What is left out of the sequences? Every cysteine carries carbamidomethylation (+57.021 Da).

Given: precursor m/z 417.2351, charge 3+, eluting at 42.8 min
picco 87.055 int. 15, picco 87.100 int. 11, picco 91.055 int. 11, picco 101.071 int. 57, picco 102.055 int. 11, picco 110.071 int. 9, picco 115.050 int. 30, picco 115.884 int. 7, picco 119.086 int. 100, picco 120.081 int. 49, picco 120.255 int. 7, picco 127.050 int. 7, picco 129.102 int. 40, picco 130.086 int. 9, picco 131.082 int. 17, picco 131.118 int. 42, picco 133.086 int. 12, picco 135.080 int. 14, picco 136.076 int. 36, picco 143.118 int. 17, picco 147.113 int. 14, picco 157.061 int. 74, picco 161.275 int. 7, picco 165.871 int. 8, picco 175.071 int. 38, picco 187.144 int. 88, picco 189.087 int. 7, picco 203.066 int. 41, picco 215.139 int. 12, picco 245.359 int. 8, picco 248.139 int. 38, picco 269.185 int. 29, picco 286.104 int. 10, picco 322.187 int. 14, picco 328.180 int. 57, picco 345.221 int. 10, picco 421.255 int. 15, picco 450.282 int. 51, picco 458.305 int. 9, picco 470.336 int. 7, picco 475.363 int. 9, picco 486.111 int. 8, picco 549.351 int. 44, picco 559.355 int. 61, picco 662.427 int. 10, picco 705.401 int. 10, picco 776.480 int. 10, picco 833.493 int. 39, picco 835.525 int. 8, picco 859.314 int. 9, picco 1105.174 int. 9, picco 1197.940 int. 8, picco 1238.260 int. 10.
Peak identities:
m/z 147.11: y1
m/z 450.28: y3
m/z 549.35: y4
m/z 776.48: y6
m/z 833.49: y7
m/z 203.07: b2
m/z 129.10: y1-18
m/z 130.09: y1-17
m/z 286.10: b3-18
m/z 175.07: a2
m/z 87.06: imm. N
m/z 120.08: imm. F
ID: SDTLGNLVFRK [confident]
Modified residues: none
Error: +0.7 ppm
Intensity explained: 28%
Bond coverage: 6 of 10
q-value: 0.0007
From protein: Succinyl-CoA:3-ketoacid coenzyme A transferase subunit A (scoA, P56006)
Location: 159-169
Measured neutral mass: 1248.683 Da
Order not shown by the fragments: S1-D2, T3-L4, N6-L7, F9-R10

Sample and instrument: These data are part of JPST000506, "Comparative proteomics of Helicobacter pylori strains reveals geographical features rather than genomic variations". Recorded for this sample: organism: Helicobacter pylori. The proteins underwent trypsin digestion.